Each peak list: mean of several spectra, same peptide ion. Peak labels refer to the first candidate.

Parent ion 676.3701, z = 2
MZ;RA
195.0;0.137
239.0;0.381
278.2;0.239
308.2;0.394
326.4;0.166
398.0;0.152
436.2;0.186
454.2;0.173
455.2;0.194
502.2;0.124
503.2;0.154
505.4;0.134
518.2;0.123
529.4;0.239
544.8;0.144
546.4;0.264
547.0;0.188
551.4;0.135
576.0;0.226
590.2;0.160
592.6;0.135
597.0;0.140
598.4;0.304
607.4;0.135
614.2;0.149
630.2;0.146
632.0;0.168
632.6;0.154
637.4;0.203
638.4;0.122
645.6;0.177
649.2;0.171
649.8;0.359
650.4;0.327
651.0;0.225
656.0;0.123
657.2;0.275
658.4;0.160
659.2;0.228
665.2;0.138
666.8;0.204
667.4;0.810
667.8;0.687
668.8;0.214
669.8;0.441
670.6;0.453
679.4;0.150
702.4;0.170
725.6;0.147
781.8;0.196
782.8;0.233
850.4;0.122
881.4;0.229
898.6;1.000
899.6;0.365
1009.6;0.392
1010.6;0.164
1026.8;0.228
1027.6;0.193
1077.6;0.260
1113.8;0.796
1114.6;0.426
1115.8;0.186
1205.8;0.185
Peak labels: 502.2 y4, 702.4 y6 +TV, 898.6 y8 +PV, 1026.8 y9 +Q, 1113.8 y10 +S, 239.0 b2 +TH, 326.4 b3 +S, 454.2 b4 +Q, 551.4 b5 +P, 650.4 b6 +V, 850.4 b8 +TV, 1077.6 b10 +NL, 1205.8 b11 +Q, 308.2 b3-H2O, 436.2 b4-H2O, 667.4 parent-H2O^2+, 899.6 y8 iso1
Possible peptides: {"THSQPVTVNLQK": "99%"}
Share of listed intensity explained: 36%
Backbone bonds with an ion: 8 of 11
Order not shown by the fragments: T1-H2, T7-V8, N9-L10

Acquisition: The sample was sourced from Danio rerio. Which fragmentation method? CID. Low-resolution MS/MS; allow 0.5 m/z on fragment masses.